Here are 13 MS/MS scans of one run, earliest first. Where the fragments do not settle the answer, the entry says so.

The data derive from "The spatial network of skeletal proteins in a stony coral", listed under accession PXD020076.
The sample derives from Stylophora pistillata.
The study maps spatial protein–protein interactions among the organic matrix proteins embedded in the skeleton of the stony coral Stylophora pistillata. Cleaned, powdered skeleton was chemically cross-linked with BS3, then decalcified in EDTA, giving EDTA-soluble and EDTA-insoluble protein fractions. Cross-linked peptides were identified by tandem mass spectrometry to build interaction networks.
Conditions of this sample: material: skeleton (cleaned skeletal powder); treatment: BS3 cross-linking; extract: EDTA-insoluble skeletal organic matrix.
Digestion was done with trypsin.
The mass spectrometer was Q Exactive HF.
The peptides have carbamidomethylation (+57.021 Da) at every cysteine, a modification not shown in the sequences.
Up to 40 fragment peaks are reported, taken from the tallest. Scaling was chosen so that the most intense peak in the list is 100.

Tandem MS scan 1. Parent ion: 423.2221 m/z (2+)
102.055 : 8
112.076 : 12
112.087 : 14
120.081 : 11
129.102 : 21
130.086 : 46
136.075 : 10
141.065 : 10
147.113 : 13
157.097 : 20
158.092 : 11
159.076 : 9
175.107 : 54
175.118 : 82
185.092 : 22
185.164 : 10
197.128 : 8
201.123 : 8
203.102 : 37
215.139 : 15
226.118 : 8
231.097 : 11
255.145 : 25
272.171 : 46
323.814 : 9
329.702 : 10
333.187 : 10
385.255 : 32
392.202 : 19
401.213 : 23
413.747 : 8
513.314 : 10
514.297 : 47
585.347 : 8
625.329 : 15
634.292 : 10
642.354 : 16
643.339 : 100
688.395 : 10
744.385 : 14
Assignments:
- 102.055: imm E
- 112.087: imm R-NH3
- 158.092: y1-NH3
- 175.107: a2
- 175.118: y1
- 185.092: b2-H2O
- 203.102: b2
- 231.097: int TE
- 255.145: y2-NH3
- 272.171: y2
- 385.255: y3
- 514.297: y4
- 625.329: y5-H2O
- 643.339: y5
- 744.385: y6
Top hit: TTEQ[Deamidated]IPR
Confidence: 0.98
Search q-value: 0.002
Neutral mass: 844.430 Da

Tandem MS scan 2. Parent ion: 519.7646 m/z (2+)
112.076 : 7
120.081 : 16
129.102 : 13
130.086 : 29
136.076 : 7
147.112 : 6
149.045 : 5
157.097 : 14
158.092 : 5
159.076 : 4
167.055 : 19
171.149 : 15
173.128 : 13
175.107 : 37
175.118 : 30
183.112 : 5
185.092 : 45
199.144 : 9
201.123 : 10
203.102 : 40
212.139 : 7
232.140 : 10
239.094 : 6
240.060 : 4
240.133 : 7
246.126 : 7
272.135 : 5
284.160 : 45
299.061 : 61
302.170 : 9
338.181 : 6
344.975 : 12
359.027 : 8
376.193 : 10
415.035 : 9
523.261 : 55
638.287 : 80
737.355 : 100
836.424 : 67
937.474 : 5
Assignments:
- 120.081: imm F
- 158.092: y1-NH3
- 171.149: int VV-CO
- 173.128: int TV-CO
- 175.107: a2
- 175.118: y1
- 183.112: int TV-H2O
- 185.092: b2-H2O
- 199.144: int VV
- 201.123: int TV
- 203.102: b2
- 272.135: y2-NH3
- 284.160: b3-H2O
- 302.170: b3
- 376.193: y3
- 523.261: y4
- 638.287: y5
- 737.355: y6
- 836.424: y7
- 937.474: y8
Top hit: TTVVDFSNR
Confidence: 0.99
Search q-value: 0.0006
Protein match: Hemicentin-1 (HMCN1, A0A2B4SKM3)
Neutral mass: 1037.515 Da

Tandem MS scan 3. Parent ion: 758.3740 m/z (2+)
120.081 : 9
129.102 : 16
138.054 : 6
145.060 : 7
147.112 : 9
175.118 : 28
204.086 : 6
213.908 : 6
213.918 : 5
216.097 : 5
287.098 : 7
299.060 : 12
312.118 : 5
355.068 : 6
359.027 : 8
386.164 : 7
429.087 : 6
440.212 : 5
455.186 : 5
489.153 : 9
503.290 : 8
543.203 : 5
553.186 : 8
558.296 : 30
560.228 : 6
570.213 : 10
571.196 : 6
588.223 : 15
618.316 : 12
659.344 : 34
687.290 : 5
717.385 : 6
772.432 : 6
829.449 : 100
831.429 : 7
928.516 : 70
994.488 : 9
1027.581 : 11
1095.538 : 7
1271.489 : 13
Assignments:
- 175.118: y1
- 287.098: int N[Deamidated]GN
- 386.164: int N[Deamidated]GNV
- 489.153: b5
- 558.296: y5
- 560.228: a6
- 570.213: b6-H2O
- 571.196: b6-NH3
- 588.223: b6
- 659.344: y6
- 687.290: b7
- 772.432: y7
- 829.449: y8
- 928.516: y9
- 1027.581: y10
Top hit: DSN[Deamidated]GNVVGLTGPTQR
Confidence: 0.95
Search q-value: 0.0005
Protein match: Uncharacterized protein (AWC38_SpisGene4292, A0A2B4SPA7)
Neutral mass: 1514.733 Da

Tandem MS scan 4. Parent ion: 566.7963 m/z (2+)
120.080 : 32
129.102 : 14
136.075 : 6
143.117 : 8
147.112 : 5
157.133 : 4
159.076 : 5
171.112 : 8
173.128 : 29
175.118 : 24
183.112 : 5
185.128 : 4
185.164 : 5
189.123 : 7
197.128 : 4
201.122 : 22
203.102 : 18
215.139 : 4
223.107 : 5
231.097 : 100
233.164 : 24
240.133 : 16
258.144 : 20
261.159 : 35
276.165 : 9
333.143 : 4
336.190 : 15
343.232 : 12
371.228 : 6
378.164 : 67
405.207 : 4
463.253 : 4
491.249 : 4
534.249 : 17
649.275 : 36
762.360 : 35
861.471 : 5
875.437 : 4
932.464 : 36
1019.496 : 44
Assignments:
- 143.117: int GL-CO
- 171.112: int GL
- 173.128: a2
- 175.118: y1
- 183.112: b2-H2O
- 201.122: b2
- 203.102: int ET-CO
- 231.097: int ET
- 240.133: b3-H2O
- 258.144: b3
- 276.165: y2
- 343.232: a4
- 371.228: b4
- 405.207: y3
- 534.249: y4
- 649.275: y5
- 762.360: y6
- 875.437: y7
- 932.464: y8
- 1019.496: y9
Top hit: ISGLIDEETR
Confidence: 0.75
Other candidates: something else, 0.25
Neutral mass: 1131.578 Da

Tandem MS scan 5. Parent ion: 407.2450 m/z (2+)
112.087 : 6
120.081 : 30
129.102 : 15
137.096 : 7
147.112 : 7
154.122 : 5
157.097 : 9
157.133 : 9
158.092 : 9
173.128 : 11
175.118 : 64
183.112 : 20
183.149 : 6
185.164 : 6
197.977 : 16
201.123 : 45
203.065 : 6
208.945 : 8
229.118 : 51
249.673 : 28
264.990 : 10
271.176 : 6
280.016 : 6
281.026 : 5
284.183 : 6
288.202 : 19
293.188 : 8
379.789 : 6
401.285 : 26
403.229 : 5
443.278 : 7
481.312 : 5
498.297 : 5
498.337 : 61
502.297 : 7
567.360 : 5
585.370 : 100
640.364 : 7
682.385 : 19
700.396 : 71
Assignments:
- 112.087: imm R-NH3
- 158.092: y1-NH3
- 175.118: y1
- 201.123: a2
- 203.065: int N[Deamidated]S
- 229.118: b2
- 249.673: y4^2+
- 271.176: y2-NH3
- 284.183: y5-H2O^2+
- 288.202: y2
- 293.188: y5^2+
- 401.285: y3
- 481.312: y4-NH3
- 498.337: y4
- 567.360: y5-H2O
- 585.370: y5
- 682.385: y6-H2O
- 700.396: y6
Top hit: LN[Deamidated]SPILR
Confidence: 0.99
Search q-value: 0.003
Protein match: MAM and LDL-receptor class A domain-containing protein 1 (MALRD1, A0A2B4S394)
Neutral mass: 812.475 Da

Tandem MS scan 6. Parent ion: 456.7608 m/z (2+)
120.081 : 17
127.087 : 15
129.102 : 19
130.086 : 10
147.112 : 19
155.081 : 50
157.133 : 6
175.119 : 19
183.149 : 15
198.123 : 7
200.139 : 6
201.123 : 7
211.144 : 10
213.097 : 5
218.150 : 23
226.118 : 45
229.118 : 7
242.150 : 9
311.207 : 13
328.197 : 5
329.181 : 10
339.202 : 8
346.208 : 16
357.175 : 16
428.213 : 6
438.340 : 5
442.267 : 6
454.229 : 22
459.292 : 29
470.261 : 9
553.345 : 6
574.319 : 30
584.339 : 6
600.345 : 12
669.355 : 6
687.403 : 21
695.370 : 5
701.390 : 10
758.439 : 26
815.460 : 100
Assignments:
- 127.087: a2
- 129.102: y1-H2O
- 130.086: y1-NH3
- 147.112: y1
- 155.081: b2
- 198.123: a3
- 200.139: y2-H2O
- 201.123: y2-NH3
- 218.150: y2
- 226.118: b3
- 229.118: int ID
- 242.150: int LQ
- 311.207: a4
- 328.197: y3-H2O
- 329.181: y3-NH3
- 339.202: b4
- 346.208: y3
- 357.175: int DLQ
- 428.213: int DLQA
- 442.267: y4-NH3
- 454.229: b5
- 459.292: y4
- 470.261: int IDLQ
- 574.319: y5
- 687.403: y6
- 695.370: b7
- 758.439: y7
- 815.460: y8
Top hit: PGAIDLQAK
Confidence: 0.99
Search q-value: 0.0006
Protein match: Hemicentin-1 (HMCN1, A0A2B4SKM3)
Neutral mass: 911.507 Da

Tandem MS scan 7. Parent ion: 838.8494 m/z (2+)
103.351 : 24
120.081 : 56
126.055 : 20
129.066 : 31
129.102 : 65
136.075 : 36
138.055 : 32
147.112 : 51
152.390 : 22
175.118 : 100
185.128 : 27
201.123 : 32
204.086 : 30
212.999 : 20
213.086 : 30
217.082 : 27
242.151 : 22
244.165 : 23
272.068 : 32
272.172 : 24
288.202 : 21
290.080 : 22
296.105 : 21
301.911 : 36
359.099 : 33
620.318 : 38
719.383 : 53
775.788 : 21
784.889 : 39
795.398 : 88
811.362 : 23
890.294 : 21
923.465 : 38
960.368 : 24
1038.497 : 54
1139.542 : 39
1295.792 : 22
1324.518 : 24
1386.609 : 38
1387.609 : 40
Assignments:
- 120.081: imm F
- 175.118: y1
- 272.068: b2-H2O
- 288.202: y2
- 290.080: b2
- 359.099: b3-H2O
- 620.318: y5
- 719.383: y6
- 923.465: y8
- 1038.497: y9
- 1139.542: y10
- 1386.609: y12
- 1387.609: y12 M+1
Top hit: ECSCTDGFVTCAIR as its M+1 isotope
Confidence: 0.99
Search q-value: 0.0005
Protein match: Chordin-like protein 1 (CHRDL1, A0A2B4SJD9)
Neutral mass: 1675.684 Da (M+1 peak)

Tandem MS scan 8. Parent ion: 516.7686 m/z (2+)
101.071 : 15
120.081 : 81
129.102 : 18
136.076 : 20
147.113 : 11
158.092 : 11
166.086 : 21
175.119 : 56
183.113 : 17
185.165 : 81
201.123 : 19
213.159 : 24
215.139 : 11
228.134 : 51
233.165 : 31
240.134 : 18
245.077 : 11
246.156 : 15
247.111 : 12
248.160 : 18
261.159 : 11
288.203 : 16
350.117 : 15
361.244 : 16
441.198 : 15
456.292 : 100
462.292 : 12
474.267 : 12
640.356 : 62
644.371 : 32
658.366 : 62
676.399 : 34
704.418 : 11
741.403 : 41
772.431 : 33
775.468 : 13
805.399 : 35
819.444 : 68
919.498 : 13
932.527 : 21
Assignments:
- 101.071: a2
- 158.092: y1-NH3
- 175.119: y1
- 228.134: b3
- 246.156: y2
- 456.292: y4
- 658.366: y5
- 741.403: y6-CH4SO
- 805.399: y6
Top hit: GAVM[Oxidation]W[Oxidation]PLAR
Confidence: 0.75
Other candidates: something else, 0.25
Neutral mass: 1031.523 Da

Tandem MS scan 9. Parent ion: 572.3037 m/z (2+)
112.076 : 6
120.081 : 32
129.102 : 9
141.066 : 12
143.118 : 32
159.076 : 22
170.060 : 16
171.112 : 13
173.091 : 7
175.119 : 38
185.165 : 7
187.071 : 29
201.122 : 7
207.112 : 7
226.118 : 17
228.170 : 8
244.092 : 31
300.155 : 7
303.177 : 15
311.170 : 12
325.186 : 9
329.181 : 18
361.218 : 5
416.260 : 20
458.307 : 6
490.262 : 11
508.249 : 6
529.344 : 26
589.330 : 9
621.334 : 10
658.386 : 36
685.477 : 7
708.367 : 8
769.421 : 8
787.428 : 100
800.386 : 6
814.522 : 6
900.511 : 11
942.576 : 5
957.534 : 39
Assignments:
- 143.118: int GI-CO
- 159.076: a2
- 171.112: int GI
- 175.119: y1
- 187.071: b2
- 244.092: b3
- 300.155: int EGI
- 303.177: y2
- 416.260: y3
- 529.344: y4
- 658.386: y5
- 769.421: y6-H2O
- 787.428: y6
- 900.511: y7
- 957.534: y8
Top hit: GEGIQ[Deamidated]ELLQR
Confidence: 0.99
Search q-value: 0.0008
Protein match: Vitellogenin (AWC38_SpisGene2954, A0A2B4SSW5)
Neutral mass: 1142.593 Da

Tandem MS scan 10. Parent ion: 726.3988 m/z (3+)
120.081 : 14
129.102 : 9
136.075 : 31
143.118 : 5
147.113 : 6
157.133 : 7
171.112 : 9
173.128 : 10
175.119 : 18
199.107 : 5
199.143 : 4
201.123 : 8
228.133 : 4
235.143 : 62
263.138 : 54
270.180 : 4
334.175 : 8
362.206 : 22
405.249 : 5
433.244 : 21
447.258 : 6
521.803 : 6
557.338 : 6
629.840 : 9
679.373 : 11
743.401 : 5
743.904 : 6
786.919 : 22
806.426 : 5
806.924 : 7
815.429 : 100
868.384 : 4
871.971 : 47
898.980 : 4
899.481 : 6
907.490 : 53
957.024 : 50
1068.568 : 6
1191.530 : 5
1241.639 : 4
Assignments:
- 136.075: imm Y
- 143.118: int VA-CO
- 171.112: int VA
- 175.119: y1
- 199.143: int VV
- 228.133: int QV
- 235.143: a2
- 263.138: b2
- 270.180: int VVA
- 362.206: b3
- 405.249: y7-NH3^2+
- 433.244: b4
- 521.803: y9^2+
- 557.338: y5
- 629.840: y11^2+
- 679.373: y12^2+
- 743.401: y13^2+
- 743.904: y13^2+ M+1
- 786.919: y14^2+
- 806.426: y15-H2O^2+
- 806.924: y15-NH3^2+
- 815.429: y15^2+
- 871.971: y16^2+
- 898.980: b17-H2O^2+
- 899.481: b17-H2O^2+ M+1
- 907.490: y17^2+
- 957.024: y18^2+
- 1241.639: y11-NH3
Top hit: YVVAIGSQVSESELRPVVSR as its M+2 isotope
Confidence: 0.99
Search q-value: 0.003
Protein match: Collagen alpha-3(VI) chain (COL6A3, A0A2B4RUX8)
Neutral mass: 2176.175 Da (M+2 peak)

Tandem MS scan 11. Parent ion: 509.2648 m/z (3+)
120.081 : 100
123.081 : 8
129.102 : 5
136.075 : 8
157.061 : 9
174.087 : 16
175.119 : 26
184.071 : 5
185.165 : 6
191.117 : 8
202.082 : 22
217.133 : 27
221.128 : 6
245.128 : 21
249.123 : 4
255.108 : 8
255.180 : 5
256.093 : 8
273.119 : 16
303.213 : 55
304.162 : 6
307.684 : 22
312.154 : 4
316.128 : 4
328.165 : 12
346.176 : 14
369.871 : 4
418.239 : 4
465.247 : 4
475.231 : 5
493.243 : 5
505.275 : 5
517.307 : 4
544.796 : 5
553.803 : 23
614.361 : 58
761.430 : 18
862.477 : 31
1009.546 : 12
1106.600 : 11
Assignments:
- 120.081: imm F
- 174.087: a2
- 175.119: y1
- 184.071: b2-H2O
- 202.082: b2
- 217.133: int FP-CO
- 221.128: int FT-CO
- 245.128: int FP
- 249.123: int FT
- 255.108: b3-H2O
- 256.093: b3-NH3
- 273.119: b3
- 303.213: y2
- 307.684: y5^2+
- 312.154: int PVD
- 328.165: int PFT-H2O
- 346.176: int PFT
- 418.239: y3
- 493.243: int FPFT
- 505.275: y8^2+
- 517.307: y4
- 544.796: y9-H2O^2+
- 553.803: y9^2+
- 614.361: y5
- 761.430: y6
- 862.477: y7
- 1009.546: y8
- 1106.600: y9
Top hit: NSAFPFTFPVDKR
Confidence: 0.75
Other candidates: something else, 0.25
Neutral mass: 1524.773 Da

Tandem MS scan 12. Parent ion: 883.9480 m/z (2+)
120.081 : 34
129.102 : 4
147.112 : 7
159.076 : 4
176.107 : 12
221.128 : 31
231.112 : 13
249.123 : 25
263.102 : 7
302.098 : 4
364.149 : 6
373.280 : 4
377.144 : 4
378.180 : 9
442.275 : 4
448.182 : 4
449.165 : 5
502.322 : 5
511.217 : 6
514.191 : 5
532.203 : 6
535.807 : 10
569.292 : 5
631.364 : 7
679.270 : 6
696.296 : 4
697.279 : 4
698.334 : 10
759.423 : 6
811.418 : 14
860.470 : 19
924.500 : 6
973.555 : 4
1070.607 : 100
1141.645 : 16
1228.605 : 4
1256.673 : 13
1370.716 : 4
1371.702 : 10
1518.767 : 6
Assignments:
- 120.081: imm F
- 129.102: y1-H2O
- 147.112: y1
- 221.128: a2
- 231.112: b2-H2O
- 249.123: b2
- 263.102: int FD
- 302.098: int DN[Deamidated]A
- 364.149: int TFD
- 373.280: y3
- 378.180: b3-H2O
- 449.165: int FDN[Deamidated]A
- 502.322: y4
- 511.217: b4
- 535.807: y9^2+
- 569.292: int PITQE
- 631.364: y5
- 679.270: b6-H2O
- 697.279: b6
- 698.334: int PITQEE
- 759.423: y6
- 860.470: y7
- 973.555: y8
- 1070.607: y9
- 1141.645: y10
- 1256.673: y11
- 1371.702: y12
- 1518.767: y13
Top hit: FTFDN[Deamidated]APITQEELIK
Confidence: 0.99
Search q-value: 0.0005
Neutral mass: 1765.881 Da

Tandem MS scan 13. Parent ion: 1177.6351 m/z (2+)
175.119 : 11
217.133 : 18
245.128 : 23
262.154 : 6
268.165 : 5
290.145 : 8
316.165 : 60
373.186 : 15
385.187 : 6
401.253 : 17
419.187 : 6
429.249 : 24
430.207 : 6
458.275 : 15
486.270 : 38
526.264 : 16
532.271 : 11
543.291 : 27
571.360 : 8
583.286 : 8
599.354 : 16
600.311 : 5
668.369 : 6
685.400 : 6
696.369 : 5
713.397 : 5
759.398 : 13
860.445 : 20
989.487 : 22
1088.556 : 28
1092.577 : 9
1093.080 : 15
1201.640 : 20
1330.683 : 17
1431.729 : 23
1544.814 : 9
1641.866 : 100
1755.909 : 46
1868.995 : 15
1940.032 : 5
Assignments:
- 175.119: y1
- 217.133: int PF-CO
- 245.128: int PF
- 268.165: b3
- 290.145: y2
- 316.165: int PFA
- 419.187: y3
- 429.249: int IPFA
- 458.275: a5
- 486.270: b5
- 532.271: y4
- 543.291: int PFAIN
- 571.360: a6
- 599.354: b6
- 685.400: a7
- 696.369: b7-NH3
- 713.397: b7
- 759.398: y7
- 860.445: y8
- 989.487: y9
- 1088.556: y10
- 1092.577: y20^2+
- 1093.080: y20^2+ M+1
- 1330.683: y12
- 1431.729: y13
- 1544.814: y14
- 1641.866: y15
- 1755.909: y16
- 1868.995: y17
- 1940.032: y18
Top hit: GIPFAINPLTE[Methyl]VVETGGILEDR
Confidence: 0.30
Other candidates: something else, 0.70
Neutral mass: 2353.256 Da